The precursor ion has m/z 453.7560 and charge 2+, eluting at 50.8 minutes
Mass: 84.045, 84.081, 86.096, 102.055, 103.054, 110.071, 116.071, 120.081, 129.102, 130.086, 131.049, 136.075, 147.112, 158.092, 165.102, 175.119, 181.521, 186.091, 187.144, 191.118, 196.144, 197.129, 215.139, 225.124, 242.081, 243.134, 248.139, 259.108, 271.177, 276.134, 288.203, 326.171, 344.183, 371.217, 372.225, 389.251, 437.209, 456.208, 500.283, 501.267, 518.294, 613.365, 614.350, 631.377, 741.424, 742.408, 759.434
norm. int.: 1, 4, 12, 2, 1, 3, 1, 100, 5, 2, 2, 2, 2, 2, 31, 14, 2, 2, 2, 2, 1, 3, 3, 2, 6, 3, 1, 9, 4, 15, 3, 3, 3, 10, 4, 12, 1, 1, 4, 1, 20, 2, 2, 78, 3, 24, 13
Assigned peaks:
ion	m/z
imm E-H2O	84.045
imm L/I	86.096
imm E	102.055
imm F	120.081
y1-NH3	158.092
y1	175.119
internal-TI-CO	187.144
internal-TI-H2O	197.129
internal-TI	215.139
internal-LE-H2O	225.124
internal-LE	243.134
a2	248.139
b2-NH3	259.108
y2-NH3	271.177
b2	276.134
y2	288.203
internal-LET-H2O	326.171
internal-LET	344.183
y6-H2O++	371.217
y3-NH3	372.225
y3	389.251
y4-H2O	500.283
y4-NH3	501.267
y4	518.294
y5-H2O	613.365
y5-NH3	614.350
y5	631.377
y6-H2O	741.424
y6-NH3	742.408
y6	759.434
Top candidate: FQLETIR
Certainty: 0.99
Other candidates: none
PTMs: none
Formula: C41H67N11O12
Calculated mass: 905.4971 Da
Precursor mass error: +0.4 ppm
Cleavages seen: 6 of 6
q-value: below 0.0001
Protein: WD domain, G-beta repeat-containing protein (TGME49_315140, A0A125YYT5)
Protein positions: 1247-1253
Protein's organism: Toxoplasma gondii
Stretches of unproven order: none

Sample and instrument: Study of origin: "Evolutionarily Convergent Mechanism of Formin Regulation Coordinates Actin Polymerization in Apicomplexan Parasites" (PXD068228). Taxon: Toxoplasma gondii ME49. Proteolysis: trypsin. Recorded on Orbitrap Eclipse.